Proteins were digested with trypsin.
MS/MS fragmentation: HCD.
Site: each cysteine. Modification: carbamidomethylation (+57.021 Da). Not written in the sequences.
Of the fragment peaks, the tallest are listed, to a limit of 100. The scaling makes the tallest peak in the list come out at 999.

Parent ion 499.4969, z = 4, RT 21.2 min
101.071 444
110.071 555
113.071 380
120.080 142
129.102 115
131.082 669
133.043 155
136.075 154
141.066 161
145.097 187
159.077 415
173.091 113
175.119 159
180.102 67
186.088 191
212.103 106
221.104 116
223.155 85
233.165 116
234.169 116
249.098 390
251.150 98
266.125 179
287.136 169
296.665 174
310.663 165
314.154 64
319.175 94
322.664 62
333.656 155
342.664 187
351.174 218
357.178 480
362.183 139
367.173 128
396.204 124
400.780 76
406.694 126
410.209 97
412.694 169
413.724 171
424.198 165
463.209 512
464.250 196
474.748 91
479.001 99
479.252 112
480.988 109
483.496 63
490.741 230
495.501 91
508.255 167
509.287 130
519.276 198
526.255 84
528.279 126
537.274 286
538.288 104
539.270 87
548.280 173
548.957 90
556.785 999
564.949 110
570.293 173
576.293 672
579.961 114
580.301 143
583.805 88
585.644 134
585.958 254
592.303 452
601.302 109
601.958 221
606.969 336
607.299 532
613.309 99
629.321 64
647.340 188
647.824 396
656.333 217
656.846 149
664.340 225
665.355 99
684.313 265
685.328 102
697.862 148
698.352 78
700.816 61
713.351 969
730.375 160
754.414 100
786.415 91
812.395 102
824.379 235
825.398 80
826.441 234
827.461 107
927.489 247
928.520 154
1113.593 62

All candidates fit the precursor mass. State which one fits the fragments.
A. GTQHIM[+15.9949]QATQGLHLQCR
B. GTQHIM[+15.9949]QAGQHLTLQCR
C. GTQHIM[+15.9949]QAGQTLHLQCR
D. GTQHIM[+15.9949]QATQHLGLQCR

Result: C, GTQHIM[+15.9949]QAGQTLHLQCR. Matching the b and y ions to the spectrum gives 18 for A, 17 for B, 21 for C and 14 for D.

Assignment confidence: 0.99
Labelled peaks:
mz,ion
101.071,Imm-Q
110.071,Imm-H
131.082,a2
133.043,Imm-C(cam)
141.066,b2-H2O
159.077,b2
175.119,y1
186.088,int GQ
223.155,int HI-CO
251.150,int HI
266.125,int QH
287.136,b3
333.656,b6-H2O++
342.664,b6++
357.178,y5++
367.173,int TQH
406.694,b7++
413.724,y6++
424.198,b4
463.209,y3
464.250,y7++
483.496,parent-CH4SO++++
509.287,a5
519.276,b5-H2O
528.279,y8++
537.274,b5
548.280,y9-NH3++
556.785,y9++
570.293,y14+++
576.293,y4
592.303,y10++
647.340,y11-H2O++
647.824,y11-NH3++
656.333,y11++
684.313,b6
713.351,y5
826.441,y6
927.489,y7